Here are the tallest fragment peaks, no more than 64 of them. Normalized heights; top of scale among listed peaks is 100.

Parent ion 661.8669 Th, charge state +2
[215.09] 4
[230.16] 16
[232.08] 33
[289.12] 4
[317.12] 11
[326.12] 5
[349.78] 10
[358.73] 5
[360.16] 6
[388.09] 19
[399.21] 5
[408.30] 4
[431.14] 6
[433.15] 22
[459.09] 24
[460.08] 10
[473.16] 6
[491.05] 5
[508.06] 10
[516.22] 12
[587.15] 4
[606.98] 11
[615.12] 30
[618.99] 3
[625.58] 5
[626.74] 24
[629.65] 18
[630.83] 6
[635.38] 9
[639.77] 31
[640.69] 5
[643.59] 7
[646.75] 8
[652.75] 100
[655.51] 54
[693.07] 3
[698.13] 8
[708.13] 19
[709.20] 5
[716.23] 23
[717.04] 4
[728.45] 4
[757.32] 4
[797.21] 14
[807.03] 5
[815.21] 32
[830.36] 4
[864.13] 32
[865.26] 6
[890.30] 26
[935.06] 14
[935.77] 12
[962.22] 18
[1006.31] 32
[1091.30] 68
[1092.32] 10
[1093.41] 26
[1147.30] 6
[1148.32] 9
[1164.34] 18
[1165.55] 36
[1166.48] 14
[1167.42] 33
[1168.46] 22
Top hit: (+229.16)-SAAGVTVFEGR
How sure: very strong
Alternative assignments: none
Molecular formula: C55[13C]4H96N15[15N]O18
Precursor error: -0.0 ppm
Bond coverage: 10 of 10
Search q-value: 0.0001
Taxon: Mus musculus
Precursor neutral mass: 1321.719 Da
Order not shown by the fragments: none
Annotated peaks: 232.08 y2; 289.12 a1; 317.12 b1; 360.16 a2; 388.09 b2; 431.14 a3; 459.09 b3; 460.08 b3 isotope; 491.05 y4-NH3; 508.06 y4; 516.22 b4; 587.15 a5; 606.98 y5; 615.12 b5; 652.75 p-H2O++; 698.13 b6-H2O; 708.13 y6; 709.20 y6 isotope; 716.23 b6; 717.04 b6 isotope; 797.21 b7-H2O; 815.21 b7; 864.13 y8; 865.26 y8 isotope; 962.22 b8; 1006.31 y10; 1091.30 b9; 1092.32 b9 isotope; 1148.32 b10

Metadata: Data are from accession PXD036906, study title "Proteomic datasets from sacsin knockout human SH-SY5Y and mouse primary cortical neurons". The material is from Mus musculus. Digested with trypsin. The fragmentation method was CID. Fragment tolerance: 0.5 m/z.